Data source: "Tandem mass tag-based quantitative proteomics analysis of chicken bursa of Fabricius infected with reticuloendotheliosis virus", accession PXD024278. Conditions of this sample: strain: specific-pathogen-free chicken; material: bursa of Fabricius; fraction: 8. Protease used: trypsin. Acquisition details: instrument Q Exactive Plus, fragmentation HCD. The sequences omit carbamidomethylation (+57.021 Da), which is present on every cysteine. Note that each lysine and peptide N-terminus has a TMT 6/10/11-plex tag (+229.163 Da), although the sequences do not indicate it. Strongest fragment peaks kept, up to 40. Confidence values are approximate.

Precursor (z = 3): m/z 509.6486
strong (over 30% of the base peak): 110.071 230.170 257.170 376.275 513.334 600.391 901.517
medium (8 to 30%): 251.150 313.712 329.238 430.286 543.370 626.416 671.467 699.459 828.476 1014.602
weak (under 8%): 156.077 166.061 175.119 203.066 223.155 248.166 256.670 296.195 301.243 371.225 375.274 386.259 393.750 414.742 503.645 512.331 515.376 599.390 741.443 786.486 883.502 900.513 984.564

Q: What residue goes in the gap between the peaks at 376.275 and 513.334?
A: A difference of 137.059 is observed; it matches histidine (H), residue mass 137.059.

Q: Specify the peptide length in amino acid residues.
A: It contains 10 residues.

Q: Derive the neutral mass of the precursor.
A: The value is 1525.924 Da, the product of (m/z − 1.00728) and 3.

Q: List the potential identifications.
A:
- VTLGVSDLHK - 0.99

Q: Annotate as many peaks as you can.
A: immonium H 110.071, SD internal 203.066, LH-CO internal 223.155, cleaved tag 230.170, LH internal 251.150, y2++ 257.170, a1 301.243, y3++ 313.712, b1 329.238, y4++ 371.225, y1 376.275, y5++ 414.742, b2 430.286, precursor-H2O+++ 503.645, y2 513.334, a3 515.376, b3 543.370, b4 600.391, y3 626.416, a5 671.467, b5 699.459, y4 741.443, b6 786.486, y5 828.476, b7-H2O 883.502, b7 901.517, y7 984.564, b8 1014.602

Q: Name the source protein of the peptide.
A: Glyoxalase domain-containing protein 4 (GLOD4, A0A8V1AKQ0), residues 153 to 162.

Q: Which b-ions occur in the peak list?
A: b1, b2, b3, b4, b5, b6, b7 and b8.

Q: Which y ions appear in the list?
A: y1, y2, y3, y4, y5 and y7.